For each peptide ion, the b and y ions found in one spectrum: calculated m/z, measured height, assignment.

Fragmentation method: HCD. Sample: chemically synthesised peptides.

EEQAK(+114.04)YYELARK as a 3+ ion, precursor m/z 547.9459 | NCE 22
147.113;3 = y1,
244.171;10 = y4 2+,
259.092;21 = b2,
308.692;5 = y5 2+,
374.251;16 = y3,
387.151;5 = b3,
390.224;30 = y6 2+,
471.756;36 = y7 2+,
487.335;33 = y4,
513.730;3 = b7 2+,
592.825;45 = y8 2+,
616.378;46 = y5,
628.343;89 = y9 2+,
692.373;100 = y10 2+,
748.362;7 = b11 2+,
756.894;11 = y11 2+,
779.441;24 = y6,
863.389;3 = b6,
942.504;7 = y7

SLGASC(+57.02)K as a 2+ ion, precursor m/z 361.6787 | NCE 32
147.113;17 = y1,
201.123;16 = b2,
258.145;4 = b3,
307.143;41 = y2,
394.175;36 = y3,
465.213;10 = y4,
522.234;100 = y5,
635.318;2 = y6

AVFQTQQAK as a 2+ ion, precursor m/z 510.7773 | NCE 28
147.113;7 = y1,
171.113;48 = b2,
218.150;7 = y2,
318.181;7 = b3,
346.208;10 = y3,
352.190;5 = y6 2+,
425.725;54 = y7 2+,
446.240;2 = b4,
474.267;13 = y4,
475.259;5 = y8 2+,
547.287;2 = b5,
575.315;89 = y5,
703.373;45 = y6,
850.442;100 = y7,
949.510;1 = y8

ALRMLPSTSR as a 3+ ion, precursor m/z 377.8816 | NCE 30
171.118;15 = b3 2+,
175.119;32 = y1,
185.128;6 = b2,
262.151;13 = y2,
274.145;40 = y5 2+,
293.181;2 = b5 2+,
341.230;74 = b3,
341.707;2 = b6 2+,
363.199;34 = y3,
450.231;100 = y4,
472.270;70 = b4,
474.258;8 = y8 2+,
530.800;6 = y9 2+,
547.283;99 = y5,
585.354;66 = b5,
660.367;1 = y6

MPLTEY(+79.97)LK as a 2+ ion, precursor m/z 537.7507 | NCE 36
147.113;10 = y1,
229.101;7 = b2,
260.197;7 = y2,
342.185;17 = b3,
443.232;1 = b4,
472.230;39 = y7 2+,
503.227;27 = y3,
632.269;18 = y4,
733.317;100 = y5,
846.401;49 = y6,
943.454;34 = y7

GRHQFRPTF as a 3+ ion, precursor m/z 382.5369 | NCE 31
166.086;100 = y1,
176.098;52 = b3 2+,
214.130;89 = b2,
240.127;42 = b4 2+,
267.134;15 = y2,
313.662;6 = b5 2+,
351.189;99 = b3,
364.187;21 = y3,
391.712;69 = b6 2+,
440.238;7 = b7 2+,
479.247;25 = b4,
490.762;31 = b8 2+,
520.288;41 = y4,
667.356;68 = y5,
795.415;33 = y6

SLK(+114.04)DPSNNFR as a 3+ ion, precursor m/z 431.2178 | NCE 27
175.119;10 = y1,
201.123;22 = b2,
222.134;2 = b3 2+,
275.640;2 = y4 2+,
279.648;5 = b4 2+,
322.187;15 = y2,
367.683;24 = y6 2+,
371.690;1 = b6 2+,
436.230;31 = y3,
443.261;8 = b3,
546.265;29 = y8 2+,
550.273;74 = y4,
558.288;12 = b4,
637.305;31 = y5,
655.341;2 = b5,
734.358;100 = y6,
742.373;4 = b6,
849.385;14 = y7

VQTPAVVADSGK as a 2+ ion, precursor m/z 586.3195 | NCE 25
228.134;66 = b2,
291.166;4 = y3,
329.182;40 = b3,
406.193;2 = y4,
422.232;14 = y9 2+,
472.756;22 = y10 2+,
477.230;6 = y5,
536.785;3 = y11 2+,
576.299;9 = y6,
596.340;1 = b6,
675.367;5 = y7,
746.404;6 = y8,
843.457;100 = y9,
944.505;86 = y10

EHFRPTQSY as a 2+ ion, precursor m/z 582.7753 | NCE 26
182.081;54 = y1,
267.109;91 = b2,
269.113;85 = y2,
376.190;5 = y6 2+,
397.172;20 = y3,
414.177;13 = b3,
448.722;7 = b7 2+,
449.725;59 = y7 2+,
492.238;6 = b8 2+,
570.278;24 = b4,
595.272;25 = y5,
751.373;42 = y6,
768.379;8 = b6,
896.437;7 = b7,
898.442;100 = y7